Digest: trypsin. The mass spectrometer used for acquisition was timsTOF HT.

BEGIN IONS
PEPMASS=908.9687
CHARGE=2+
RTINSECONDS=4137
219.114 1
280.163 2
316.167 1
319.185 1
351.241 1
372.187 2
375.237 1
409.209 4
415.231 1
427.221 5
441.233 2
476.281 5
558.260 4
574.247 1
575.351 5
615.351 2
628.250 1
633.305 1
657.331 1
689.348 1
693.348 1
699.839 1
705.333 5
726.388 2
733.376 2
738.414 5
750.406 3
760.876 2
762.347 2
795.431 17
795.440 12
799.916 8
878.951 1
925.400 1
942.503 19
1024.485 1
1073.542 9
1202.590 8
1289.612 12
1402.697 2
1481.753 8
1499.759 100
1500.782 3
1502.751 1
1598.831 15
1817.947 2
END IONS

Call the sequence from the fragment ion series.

The precursor m/z of 908.9687 at charge 2+ translates to a neutral mass of 1815.923 Da.

y series, C-terminal end first, starting from the mass of water plus a proton (19.018):
y? 375.237: +356.219 = a gap of unknown composition
y? 476.281: +101.044 = T
y? 575.351: +99.070 = V
y? 738.414: +163.063 = Y
y? 795.440: +57.026 = G
y? 942.503: +147.063 = F
y? 1073.542: +131.039 = M
y? 1202.590: +129.048 = E
y? 1289.612: +87.022 = S
y? 1402.697: +113.085 = L/I
y? 1499.759: +97.062 = P
y? 1598.831: +99.072 = V
Last y ion to whole peptide (MH+): 218.10 = a gap consistent with A + F

Series: b; read from: N-terminus; start: a proton (1.007):
b2 219.114: +218.107 = a gap consistent with A + F
b4 415.231: +196.117 = a gap consistent with P + V
b6 615.351: +200.120 = a gap consistent with L/I + S, or T + V

These steps get as far as [gap 218.107]VPLSEMFGYVT[gap 356.219], leaving the gaps open. Any L could be I.

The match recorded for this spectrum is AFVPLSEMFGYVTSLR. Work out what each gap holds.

The gap of 218.107 is AF, calculated 218.106.
The gap of 356.219 is SLR, calculated 356.217.
Calculated mass 1815.923 Da; observed 1815.923 Da.

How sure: very strong
Interpreted peaks: [(1499.759, "y(13)+"), (942.503, "y(8)+"), (1598.831, "y(14)+"), (795.440, "y(7)+"), (1289.612, "y(11)+"), (1073.542, "y(9)+"), (799.916, "y(14)++"), (1481.753, "y(13)-H2O+"), (1202.590, "y(10)+"), (575.351, "y(5)+"), (427.221, "internal PLSE"), (476.281, "y(4)+"), (738.414, "y(6)+"), (558.260, "internal PLSEM"), (1402.697, "y(12)+"), (615.351, "b(6)+"), (726.388, "b(7)-H2O+"), (415.231, "b(4)+"), (375.237, "y(3)+"), (693.348, "y(12)-NH3++"), (219.114, "b(2)+")]